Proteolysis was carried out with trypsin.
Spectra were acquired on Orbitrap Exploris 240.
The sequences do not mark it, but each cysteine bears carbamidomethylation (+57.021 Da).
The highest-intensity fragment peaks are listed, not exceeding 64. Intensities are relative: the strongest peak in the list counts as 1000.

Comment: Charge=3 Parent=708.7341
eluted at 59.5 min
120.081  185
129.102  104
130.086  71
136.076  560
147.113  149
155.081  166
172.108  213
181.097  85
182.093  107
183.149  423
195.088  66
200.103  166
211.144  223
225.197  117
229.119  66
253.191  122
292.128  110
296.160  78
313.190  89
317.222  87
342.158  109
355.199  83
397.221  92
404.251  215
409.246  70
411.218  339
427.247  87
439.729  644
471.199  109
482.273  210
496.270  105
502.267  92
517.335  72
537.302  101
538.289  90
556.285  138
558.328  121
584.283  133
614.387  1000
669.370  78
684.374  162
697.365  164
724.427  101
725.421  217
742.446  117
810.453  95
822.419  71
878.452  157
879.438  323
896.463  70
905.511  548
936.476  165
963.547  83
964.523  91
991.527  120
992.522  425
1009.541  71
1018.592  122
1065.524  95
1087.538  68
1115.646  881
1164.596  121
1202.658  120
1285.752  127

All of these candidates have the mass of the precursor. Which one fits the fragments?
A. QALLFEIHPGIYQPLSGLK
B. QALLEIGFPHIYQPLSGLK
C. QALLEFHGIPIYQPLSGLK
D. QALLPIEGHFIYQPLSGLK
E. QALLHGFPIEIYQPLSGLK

It is C, QALLEFHGIPIYQPLSGLK.

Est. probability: 0.99
Ions assigned: F immonium (120.081), y1-H2O (129.102), y1-NH3 (130.086), Y immonium (136.076), y1 (147.113), a2 (172.108), b2-H2O (182.093), IP-CO internal (183.149), HG internal (195.088), b2 (200.103), IP internal (211.144), YQ internal (292.128), b3-NH3 (296.160), b3 (313.190), y3 (317.222), FHG internal (342.158), PLSG internal (355.199), y4 (404.251), b4-NH3 (409.246), b7-H2O²⁺ (411.218), b8-H2O²⁺ (439.729), EFHG internal (471.199), b9-H2O²⁺ (496.270), PIYQ internal (502.267), y5 (517.335), b5-H2O (537.302), b5-NH3 (538.289), y10²⁺ (558.328), y6 (614.387), b6-H2O (684.374), y7-NH3 (725.421), y7 (742.446), b7-NH3 (822.419), b8-H2O (878.452), b8-NH3 (879.438), b8 (896.463), y8 (905.511), b9-H2O (991.527), b9-NH3 (992.522), b9 (1009.541), y9 (1018.592), y10 (1115.646), b11-NH3 (1202.658), y12 (1285.752)